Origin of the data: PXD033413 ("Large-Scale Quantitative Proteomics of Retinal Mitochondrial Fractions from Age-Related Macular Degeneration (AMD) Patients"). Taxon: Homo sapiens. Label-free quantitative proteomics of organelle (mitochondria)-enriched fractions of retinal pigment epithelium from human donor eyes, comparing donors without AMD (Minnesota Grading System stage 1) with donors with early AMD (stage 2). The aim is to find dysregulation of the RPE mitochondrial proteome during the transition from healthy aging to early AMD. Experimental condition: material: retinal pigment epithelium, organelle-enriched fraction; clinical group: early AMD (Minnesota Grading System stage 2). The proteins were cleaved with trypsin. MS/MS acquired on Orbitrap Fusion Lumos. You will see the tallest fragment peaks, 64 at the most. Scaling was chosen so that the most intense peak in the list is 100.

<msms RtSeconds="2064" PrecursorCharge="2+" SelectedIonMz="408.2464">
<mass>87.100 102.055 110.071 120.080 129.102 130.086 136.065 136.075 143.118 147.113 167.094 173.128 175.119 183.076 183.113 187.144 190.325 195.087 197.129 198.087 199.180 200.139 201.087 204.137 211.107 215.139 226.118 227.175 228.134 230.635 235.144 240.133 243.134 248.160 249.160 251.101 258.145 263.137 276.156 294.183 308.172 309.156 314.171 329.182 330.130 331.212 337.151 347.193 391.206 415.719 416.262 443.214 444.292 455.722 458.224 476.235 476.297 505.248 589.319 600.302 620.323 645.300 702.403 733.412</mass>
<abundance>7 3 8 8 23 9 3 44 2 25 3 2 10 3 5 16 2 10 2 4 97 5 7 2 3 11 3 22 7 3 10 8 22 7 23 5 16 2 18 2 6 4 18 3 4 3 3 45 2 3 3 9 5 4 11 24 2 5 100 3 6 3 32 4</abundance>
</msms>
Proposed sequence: IILEAEK
Posterior probability: 95%
Mass error: -2.2 ppm | Share of listed intensity explained: 66% | Bonds covered: 6 of 6 | Order not shown by the fragments: none
Fragment annotation: 102.055 immonium E, 129.102 y1-18, 130.086 y1-17, 147.113 y1, 183.076 int(EA-18), 199.180 a2, 201.087 int(EA), 215.139 int(LE-28), 227.175 b2, 243.134 int(LE), 258.145 y2-18, 276.156 y2, 314.171 int(LEA), 329.182 y3-18, 330.130 int(EAE), 347.193 y3, 443.214 int(LEAE), 458.224 y4-18, 476.235 y4, 589.319 y5, 702.403 y6